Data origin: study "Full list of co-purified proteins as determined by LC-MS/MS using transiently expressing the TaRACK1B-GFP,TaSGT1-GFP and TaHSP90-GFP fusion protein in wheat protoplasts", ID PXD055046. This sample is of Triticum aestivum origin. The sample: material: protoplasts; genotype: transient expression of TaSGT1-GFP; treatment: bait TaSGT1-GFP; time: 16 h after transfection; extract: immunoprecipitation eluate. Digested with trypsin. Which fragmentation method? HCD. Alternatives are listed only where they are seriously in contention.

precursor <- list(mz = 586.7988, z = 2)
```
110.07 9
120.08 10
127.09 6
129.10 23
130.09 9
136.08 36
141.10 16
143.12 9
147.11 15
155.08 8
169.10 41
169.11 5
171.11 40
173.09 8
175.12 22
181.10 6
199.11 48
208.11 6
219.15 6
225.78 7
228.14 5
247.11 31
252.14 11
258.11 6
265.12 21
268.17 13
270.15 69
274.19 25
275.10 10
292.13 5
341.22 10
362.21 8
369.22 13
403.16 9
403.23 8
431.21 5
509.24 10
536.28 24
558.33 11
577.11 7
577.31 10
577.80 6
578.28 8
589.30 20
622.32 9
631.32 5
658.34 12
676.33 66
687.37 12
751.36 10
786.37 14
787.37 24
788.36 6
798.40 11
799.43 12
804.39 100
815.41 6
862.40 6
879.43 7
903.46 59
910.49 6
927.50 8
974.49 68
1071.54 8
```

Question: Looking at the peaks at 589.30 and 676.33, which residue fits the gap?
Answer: The separation is 87.03, consistent with serine (S) at residue mass 87.03.

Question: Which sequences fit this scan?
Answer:
  TPAVQSGEEVR (prob. 99%)

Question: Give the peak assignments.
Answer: 804.39 (y7); 270.15 (b3); 974.49 (y9); 676.33 (y6); 903.46 (y8); 199.11 (b2); 169.10 (int. PA); 171.11 (a2); 274.19 (y2); 787.37 (y7-NH3); 536.28 (y10^2); 175.12 (y1); 589.30 (y5); 141.10 (int. PA-CO); 786.37 (y7-H2O); 268.17 (int. PAV); 369.22 (b4); 252.14 (b3-H2O); 341.22 (a4); 1071.54 (y10); 403.23 (y3); 577.80 (p-H2O^2); 181.10 (b2-H2O); 228.14 (int. VQ)

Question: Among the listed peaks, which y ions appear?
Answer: y1, y2, y3, y5, y6, y7, y8, y9 and y10.

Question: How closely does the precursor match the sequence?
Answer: From the calculated m/z, 586.7989, an error of -0.2 ppm follows.

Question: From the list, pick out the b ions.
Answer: b2, b3 and b4.

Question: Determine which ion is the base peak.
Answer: The signal at m/z 804.39 corresponds to y7, namely the last 7 residues (QSGEEVR), charge 1+.